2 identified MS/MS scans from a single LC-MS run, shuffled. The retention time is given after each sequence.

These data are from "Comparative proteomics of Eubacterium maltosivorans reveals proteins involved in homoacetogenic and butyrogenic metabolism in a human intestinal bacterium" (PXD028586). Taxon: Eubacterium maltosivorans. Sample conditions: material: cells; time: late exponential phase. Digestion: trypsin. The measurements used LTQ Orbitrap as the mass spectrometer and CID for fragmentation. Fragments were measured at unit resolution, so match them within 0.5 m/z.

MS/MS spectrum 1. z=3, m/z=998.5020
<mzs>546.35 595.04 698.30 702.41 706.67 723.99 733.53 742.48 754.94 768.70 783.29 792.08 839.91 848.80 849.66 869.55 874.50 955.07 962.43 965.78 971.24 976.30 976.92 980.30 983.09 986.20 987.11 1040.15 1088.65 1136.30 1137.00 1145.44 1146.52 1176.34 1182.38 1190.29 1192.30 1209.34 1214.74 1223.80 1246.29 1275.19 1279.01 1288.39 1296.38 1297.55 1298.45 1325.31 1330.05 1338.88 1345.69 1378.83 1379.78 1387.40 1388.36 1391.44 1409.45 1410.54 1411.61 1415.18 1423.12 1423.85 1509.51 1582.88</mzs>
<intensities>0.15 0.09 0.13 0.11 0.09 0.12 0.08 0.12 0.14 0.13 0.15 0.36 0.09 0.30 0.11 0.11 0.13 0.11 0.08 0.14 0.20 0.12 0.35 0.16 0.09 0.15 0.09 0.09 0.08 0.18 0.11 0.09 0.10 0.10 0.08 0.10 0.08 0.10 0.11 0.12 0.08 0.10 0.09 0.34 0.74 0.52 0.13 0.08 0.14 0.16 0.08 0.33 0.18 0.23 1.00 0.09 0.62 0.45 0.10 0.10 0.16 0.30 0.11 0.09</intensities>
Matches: {"ELKEIKGELADADAVLCM[+15.9949]ACGDGVQTVAK": "near certain"}
Marked peaks: 546.35 -> y5+, 702.41 -> y7+, 874.50 -> y9+, 742.48 -> b14++, 1582.88 -> b15+, 792.08 -> b15++, 1146.52 -> b22++, 1288.39 -> b25++, 1388.36 -> b27++, 733.53 -> b14-H2O++, 848.80 -> b16++ or y17++, 1423.85 -> y28-H2O++ or b28++
Eluted at 99.3 min

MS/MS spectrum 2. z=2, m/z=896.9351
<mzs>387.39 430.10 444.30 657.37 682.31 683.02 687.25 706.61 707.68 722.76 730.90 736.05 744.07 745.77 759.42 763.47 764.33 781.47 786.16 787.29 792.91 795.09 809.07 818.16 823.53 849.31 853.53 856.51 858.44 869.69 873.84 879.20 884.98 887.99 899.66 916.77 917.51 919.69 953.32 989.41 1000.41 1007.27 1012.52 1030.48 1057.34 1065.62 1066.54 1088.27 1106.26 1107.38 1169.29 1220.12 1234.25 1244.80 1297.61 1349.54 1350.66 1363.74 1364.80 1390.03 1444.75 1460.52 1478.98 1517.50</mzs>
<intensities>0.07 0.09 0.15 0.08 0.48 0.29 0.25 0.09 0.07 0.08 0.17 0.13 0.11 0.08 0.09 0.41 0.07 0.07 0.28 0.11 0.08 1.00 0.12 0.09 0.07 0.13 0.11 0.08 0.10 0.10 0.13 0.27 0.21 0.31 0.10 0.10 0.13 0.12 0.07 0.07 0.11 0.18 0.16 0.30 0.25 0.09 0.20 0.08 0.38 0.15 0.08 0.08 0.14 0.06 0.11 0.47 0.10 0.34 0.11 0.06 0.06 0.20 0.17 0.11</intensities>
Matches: {"C[+71.0371]LVDAYGDVVKDPAAW": "near certain"}
Marked peaks: 444.30 -> y4+, 687.25 -> y6+, 786.16 -> y7+, 1000.41 -> y9+, 1057.34 -> y10+, 736.05 -> b6+, 1007.27 -> b9+, 1106.26 -> b10+, 1234.25 -> b11+, 1349.54 -> b12+, 1517.50 -> b14+, 759.42 -> b14++, 795.09 -> b15++, 989.41 -> b9-H2O+, 1088.27 -> b10-H2O+, 887.99 -> precursor-H2O++, 787.29 -> y7+ M+1, 1107.38 -> b10+ M+1, 1350.66 -> b12+ M+1
Eluted at 109.6 min